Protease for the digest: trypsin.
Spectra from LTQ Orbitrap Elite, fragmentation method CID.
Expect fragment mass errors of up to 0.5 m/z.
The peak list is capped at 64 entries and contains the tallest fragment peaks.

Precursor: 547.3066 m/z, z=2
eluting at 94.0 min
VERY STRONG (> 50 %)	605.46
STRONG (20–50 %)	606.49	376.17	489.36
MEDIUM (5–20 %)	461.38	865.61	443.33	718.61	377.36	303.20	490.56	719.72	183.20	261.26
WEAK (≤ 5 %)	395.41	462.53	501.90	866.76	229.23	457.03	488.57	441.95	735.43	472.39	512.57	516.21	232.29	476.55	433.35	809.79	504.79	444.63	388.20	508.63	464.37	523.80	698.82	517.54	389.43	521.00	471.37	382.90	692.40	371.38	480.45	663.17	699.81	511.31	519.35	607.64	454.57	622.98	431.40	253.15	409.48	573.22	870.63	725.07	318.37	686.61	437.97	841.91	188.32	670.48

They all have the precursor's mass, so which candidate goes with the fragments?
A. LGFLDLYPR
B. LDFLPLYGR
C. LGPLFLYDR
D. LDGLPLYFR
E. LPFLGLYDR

B

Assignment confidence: almost certain
Peak identities:
229.23,b2
232.29,y2
376.17,b3
395.41,y3
433.35,y7++
461.38,a4
489.36,b4
490.56,b4 iso1
605.46,y5
606.49,y5 iso1
718.61,y6
865.61,y7
866.76,y7 iso1